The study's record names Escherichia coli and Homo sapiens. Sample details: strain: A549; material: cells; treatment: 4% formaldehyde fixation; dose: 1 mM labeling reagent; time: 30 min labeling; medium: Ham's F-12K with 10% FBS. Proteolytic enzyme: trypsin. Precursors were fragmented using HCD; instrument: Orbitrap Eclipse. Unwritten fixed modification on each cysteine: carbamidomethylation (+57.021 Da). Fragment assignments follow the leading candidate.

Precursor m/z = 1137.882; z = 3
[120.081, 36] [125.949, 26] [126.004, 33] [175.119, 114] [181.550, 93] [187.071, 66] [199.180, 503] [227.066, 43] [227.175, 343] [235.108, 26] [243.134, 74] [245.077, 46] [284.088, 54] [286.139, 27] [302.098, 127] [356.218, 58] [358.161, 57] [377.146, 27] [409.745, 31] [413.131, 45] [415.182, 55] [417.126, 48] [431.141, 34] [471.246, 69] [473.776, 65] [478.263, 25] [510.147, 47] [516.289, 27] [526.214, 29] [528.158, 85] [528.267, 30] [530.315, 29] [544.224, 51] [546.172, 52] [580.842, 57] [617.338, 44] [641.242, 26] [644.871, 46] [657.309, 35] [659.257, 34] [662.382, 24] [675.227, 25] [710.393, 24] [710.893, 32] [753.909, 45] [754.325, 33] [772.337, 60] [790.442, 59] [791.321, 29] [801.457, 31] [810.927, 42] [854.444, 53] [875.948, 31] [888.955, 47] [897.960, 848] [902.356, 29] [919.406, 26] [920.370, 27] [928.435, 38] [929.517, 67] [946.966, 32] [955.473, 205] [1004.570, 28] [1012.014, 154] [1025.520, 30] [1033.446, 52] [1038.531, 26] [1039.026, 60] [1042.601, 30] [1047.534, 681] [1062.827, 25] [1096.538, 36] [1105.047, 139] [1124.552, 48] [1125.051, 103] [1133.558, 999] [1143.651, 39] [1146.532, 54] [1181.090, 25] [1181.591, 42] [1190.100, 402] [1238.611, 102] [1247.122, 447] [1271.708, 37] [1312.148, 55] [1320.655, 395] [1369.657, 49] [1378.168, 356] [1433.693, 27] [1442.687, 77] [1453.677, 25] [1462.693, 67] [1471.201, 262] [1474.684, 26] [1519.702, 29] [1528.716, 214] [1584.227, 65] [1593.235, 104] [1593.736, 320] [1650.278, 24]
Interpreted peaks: y1 +R (175.119); y6^2 (409.745); y7^2 +Q (473.776); y8^2 +I (530.315); y9^2 +T (580.842); y10^2 +Q (644.871); y11^2 +M (710.393); y12^2 +S (753.909); y13^2 +N (810.927); y14^2 +S (854.444); y15^2 +S (897.960); y16^2 +D (955.473); y17^2 +L (1012.014); y18^2 +A (1047.534); y19^2 +D (1105.047); y20^2 +G (1133.558); y21^2 +L (1190.100); y22^2 +N (1247.122); y23^2 +F (1320.655); y24^2 +D (1378.168); y25^2 +E (1442.687); y26^2 +G (1471.201); y27^2 +D (1528.716); y28^2 +E (1593.235); b2 +LL (227.175); b3 +E (356.218); b4 +D (471.246); b5 +G (528.267); b6 +E (657.309); b7 +D (772.337); b8 +F (919.406); b9 +N (1033.446); b10 +L (1146.532); y4-NH3 (516.289); y5-NH3 (617.338); y6-NH3 (801.457); y7-NH3 (929.517); y8-NH3 (1042.601); y9-NH3 (1143.651); y10-NH3 (1271.708); y15-H2O^2 (888.955); y16-NH3^2 (946.966); y18-H2O^2 (1038.531); y18-NH3^2 (1039.026); y19-NH3^2 (1096.538); y20-H2O^2 (1124.552); y20-NH3^2 (1125.051); y21-H2O^2 (1181.090); y21-NH3^2 (1181.591); y22-NH3^2 (1238.611); y23-NH3^2 (1312.148); y24-NH3^2 (1369.657); y25-H2O^2 (1433.693); y26-NH3^2 (1462.693); y27-H2O^2 (1519.702); y28-H2O^2 (1584.227); b7-H2O (754.325); a2 (199.180); int. GE (187.071); int. ED-H2O (227.066); int. LE (243.134); int. ED (245.077); int. EDG-H2O (284.088); int. LGD (286.139); int. EDG (302.098); int. LED (358.161); int. DFN (377.146); int. LEDG (415.182); int. DGED (417.126); int. EDGE (431.141); Imm-F (120.081); y11^2+i (710.893); y28^2+i (1593.736)
First choice: LLEDGEDFNLGDALDSSNSMQTIQK(+56.03)TTTRR
Estimated confidence: 90%
Close rivals: none in contention
Calculated monoisotopic mass: 3410.6260 Da | Matched intensity: 90% | Bonds covered: 24 of 29 | Protein match: Keratin, type I cytoskeletal 18 (KRT18, P05783) | Position in protein: 383-412 | Neutral mass: 3410.624 Da | Residues the ladder does not order: K25-R29